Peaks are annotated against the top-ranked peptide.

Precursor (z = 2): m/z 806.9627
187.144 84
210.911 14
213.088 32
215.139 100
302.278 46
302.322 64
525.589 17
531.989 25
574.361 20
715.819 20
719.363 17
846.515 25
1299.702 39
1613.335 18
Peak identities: {"574.361": "y6", "1299.702": "y13", "215.139": "b2", "187.144": "a2", "213.088": "int(PD)"}
Top hit: TLVPDIESALGAIVSK
Conf.: low
Lower-ranked matches: none found

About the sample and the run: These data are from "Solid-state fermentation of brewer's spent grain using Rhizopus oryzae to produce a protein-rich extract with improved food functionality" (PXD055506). The study's record names Hordeum vulgare and Rhizopus arrhizus. Proteins extracted in iST PreOmics Lyse buffer with focused ultrasonication, digested with the iST PreOmics kit; LC-MS/MS on a Q Exactive HF. Sample details: treatment: solid-state fermentation with Rhizopus oryzae; material: brewer's spent grain. Digest: trypsin. MS2 spectra: HCD, acquired on Q Exactive HF.